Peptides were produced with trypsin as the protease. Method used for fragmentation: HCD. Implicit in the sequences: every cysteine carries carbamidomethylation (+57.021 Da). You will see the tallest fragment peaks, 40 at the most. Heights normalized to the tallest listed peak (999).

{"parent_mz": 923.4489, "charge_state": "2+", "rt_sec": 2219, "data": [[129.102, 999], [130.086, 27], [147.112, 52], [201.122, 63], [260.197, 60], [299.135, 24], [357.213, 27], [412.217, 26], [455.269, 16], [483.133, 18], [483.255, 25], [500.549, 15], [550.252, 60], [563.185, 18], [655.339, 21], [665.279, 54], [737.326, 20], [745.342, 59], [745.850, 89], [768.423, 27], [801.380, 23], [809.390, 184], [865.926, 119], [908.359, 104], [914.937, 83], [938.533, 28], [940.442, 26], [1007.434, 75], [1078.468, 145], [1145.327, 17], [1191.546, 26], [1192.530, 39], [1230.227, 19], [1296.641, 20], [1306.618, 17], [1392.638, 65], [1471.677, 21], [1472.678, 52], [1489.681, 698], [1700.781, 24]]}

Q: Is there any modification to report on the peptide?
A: Yes. Mods: deamidation on N10.

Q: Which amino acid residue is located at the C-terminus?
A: K (lysine).

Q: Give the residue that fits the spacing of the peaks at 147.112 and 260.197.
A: Delta = 113.085; match: leucine or isoleucine (L/I) (residue mass 113.084).

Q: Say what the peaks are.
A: 129.102 is y1-H2O, 130.086 is y1-NH3, 147.112 is y1, 201.122 is a2, 260.197 is y2, 299.135 is internal PSN, 357.213 is b3, 412.217 is internal PSNL, 483.255 is internal PSNLA, 655.339 is b6, 745.342 is y13²⁺, 745.850 is y13²⁺ 13C, 768.423 is b7, 809.390 is y14²⁺, 865.926 is y15²⁺, 908.359 is y7, 914.937 is precursor-NH3²⁺, 938.533 is b9, 1007.434 is y8, 1078.468 is y9, 1191.546 is y10, 1392.638 is y12, 1471.677 is y13-H2O, 1489.681 is y13

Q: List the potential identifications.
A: DLKPSNLAVN(+0.98)EDCELK, 99%

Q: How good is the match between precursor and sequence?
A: The calculated m/z equals 923.4486; accordingly, the error equals +0.4 ppm.